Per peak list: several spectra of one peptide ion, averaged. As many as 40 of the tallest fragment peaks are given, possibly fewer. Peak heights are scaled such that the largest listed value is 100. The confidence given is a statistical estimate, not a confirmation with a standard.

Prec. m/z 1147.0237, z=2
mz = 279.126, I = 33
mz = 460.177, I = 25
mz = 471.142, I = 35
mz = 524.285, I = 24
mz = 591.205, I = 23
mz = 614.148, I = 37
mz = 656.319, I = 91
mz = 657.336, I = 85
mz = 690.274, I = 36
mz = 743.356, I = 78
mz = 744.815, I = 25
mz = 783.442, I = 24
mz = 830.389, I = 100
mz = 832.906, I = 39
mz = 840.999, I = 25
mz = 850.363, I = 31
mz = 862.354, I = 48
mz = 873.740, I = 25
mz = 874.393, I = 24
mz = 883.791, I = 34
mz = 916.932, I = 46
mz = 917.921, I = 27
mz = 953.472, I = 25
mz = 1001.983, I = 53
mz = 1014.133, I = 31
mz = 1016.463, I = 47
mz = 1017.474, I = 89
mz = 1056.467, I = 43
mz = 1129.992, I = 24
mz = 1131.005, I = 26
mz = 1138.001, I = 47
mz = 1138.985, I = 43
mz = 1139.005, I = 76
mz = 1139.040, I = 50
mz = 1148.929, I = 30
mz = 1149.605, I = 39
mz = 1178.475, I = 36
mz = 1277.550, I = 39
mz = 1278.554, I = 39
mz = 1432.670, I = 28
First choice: MDSGAVETASTGAVWSSPSAEPR
Chance of being right: 90%
Chemical formula: C95H149N27O37S
Theoretical neutral mass: 2292.0328 Da
Share of listed intensity explained: 33%
Bond coverage: 7 of 22
Order not shown by the fragments: M1-E7, T8-A9, S10-A13, P18-R23
Annotated peaks:
* 656.319 = y6+
* 690.274 = b7+
* 743.356 = y7+
* 830.389 = y8+
* 862.354 = b9+
* 1016.463 = y9+
* 1138.001 = precursor-H2O++
* 1178.475 = b13+
* 1277.550 = b14+
* 1278.554 = b14+ isotope

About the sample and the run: The sample under study is from Zea mays. Fragmentation mode: CID.